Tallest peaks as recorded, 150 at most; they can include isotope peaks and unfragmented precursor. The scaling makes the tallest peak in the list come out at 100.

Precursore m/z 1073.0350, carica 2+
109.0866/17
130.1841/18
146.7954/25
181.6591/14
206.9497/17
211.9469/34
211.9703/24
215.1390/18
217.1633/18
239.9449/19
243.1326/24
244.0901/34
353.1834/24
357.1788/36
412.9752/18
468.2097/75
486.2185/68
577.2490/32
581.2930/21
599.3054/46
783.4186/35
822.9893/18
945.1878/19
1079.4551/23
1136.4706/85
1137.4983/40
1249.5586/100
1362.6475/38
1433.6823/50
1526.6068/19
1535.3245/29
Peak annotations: no ion series assigned
First choice: none found
Measured neutral mass: 2144.055 Da

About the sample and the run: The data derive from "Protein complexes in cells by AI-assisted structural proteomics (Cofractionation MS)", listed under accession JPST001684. Organism(s): Bacillus subtilis subsp. subtilis str. 168. For digestion, trypsin was used. These spectra were measured on Q Exactive.